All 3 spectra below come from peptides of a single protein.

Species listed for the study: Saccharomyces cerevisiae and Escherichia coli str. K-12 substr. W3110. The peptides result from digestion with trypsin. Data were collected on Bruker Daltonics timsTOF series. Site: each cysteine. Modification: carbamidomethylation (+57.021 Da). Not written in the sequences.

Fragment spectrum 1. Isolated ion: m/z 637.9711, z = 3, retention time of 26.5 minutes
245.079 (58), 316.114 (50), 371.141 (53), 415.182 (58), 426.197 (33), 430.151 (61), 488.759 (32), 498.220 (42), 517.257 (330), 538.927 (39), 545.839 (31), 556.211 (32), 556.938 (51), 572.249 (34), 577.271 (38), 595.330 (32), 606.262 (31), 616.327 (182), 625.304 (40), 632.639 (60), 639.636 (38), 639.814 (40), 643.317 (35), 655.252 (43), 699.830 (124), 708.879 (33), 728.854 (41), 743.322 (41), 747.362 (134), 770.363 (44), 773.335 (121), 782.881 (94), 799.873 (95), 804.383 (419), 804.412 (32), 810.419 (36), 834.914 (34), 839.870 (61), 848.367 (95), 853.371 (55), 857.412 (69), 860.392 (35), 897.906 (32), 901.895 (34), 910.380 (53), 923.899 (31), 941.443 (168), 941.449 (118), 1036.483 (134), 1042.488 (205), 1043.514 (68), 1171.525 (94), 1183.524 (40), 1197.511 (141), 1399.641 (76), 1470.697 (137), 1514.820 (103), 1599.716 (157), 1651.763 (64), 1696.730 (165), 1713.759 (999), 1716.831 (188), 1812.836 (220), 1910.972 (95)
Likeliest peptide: VVDEANIETHGMVPMNR, probability 99%
Ion assignments: 517.257 = y4; 616.327 = y5; 747.362 = y6; 804.383 = y7; 941.443 = y8; 1042.488 = y9; 1171.525 = y10; 699.830 = y12++; 799.873 = y14++; 1713.759 = y15; 1812.836 = y16; 577.271 = y10-H2O++; 1696.730 = y15-NH3; 897.906 = y16-H2O++; 860.392 = b16-H2O++; 316.114 = DEA internal; 415.182 = VDEA internal

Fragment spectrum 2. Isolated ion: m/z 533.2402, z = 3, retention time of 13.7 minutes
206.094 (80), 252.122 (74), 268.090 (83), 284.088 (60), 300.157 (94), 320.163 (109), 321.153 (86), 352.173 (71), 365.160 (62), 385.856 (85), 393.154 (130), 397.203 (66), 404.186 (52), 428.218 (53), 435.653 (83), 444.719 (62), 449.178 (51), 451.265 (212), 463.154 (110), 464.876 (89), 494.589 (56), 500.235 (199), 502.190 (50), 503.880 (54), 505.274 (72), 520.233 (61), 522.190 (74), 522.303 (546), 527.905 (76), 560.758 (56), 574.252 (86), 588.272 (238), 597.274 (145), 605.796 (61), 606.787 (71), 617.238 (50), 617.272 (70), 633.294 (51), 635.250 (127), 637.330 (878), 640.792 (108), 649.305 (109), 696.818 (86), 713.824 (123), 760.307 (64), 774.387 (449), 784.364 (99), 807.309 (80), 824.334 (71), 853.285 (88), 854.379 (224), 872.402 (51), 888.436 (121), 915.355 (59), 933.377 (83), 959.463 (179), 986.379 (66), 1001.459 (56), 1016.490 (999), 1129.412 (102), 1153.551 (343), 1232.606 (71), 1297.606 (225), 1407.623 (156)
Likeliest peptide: GNESGHGANHDALYR, probability 99%
Ion assignments: 451.265 = y3; 522.303 = y4; 637.330 = y5; 774.387 = y6; 888.436 = y7; 444.719 = y7++; 959.463 = y8; 1016.490 = y9; 1153.551 = y10; 605.796 = y11++; 1297.606 = y12; 649.305 = y12++; 713.824 = y13++; 824.334 = b9; 321.153 = y2-NH3; 505.274 = y4-NH3; 500.235 = y9-NH3++; 597.274 = y11-NH3++; 640.792 = y12-NH3++; 284.088 = b3-NH3; 807.309 = b9-NH3; 300.157 = DAL internal

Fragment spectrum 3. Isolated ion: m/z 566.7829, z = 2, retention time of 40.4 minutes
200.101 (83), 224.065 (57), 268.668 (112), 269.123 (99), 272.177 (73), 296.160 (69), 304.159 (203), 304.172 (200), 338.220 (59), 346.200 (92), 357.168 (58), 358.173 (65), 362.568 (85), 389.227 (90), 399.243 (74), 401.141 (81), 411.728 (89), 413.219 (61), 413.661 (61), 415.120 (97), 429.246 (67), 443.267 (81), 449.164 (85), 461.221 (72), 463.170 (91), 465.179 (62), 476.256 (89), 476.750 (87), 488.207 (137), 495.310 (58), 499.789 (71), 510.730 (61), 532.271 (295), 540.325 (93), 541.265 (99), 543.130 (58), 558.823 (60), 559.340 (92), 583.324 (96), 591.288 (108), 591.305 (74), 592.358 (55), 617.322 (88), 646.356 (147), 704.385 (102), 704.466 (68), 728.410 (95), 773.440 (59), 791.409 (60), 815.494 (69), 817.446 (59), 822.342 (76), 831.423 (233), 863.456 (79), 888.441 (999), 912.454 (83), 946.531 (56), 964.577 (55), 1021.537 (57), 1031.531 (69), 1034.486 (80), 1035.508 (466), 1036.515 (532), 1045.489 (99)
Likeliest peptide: PFGGEIIDER, probability 99%
Ion assignments: 304.159 = y2; 532.271 = y4; 831.423 = y7; 888.441 = y8; 1035.508 = y9; 488.207 = b5; 1036.515 = y9 isotope

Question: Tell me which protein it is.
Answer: Beta-galactosidase (lacZ, Q8X685, Escherichia coli).

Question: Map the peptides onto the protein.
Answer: PFGGEIIDER (274-283), VVDEANIETHGMVPMNR (410-426), GNESGHGANHDALYR (460-474).

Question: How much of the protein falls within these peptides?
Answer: In residues: 42 of 1024, or 4%.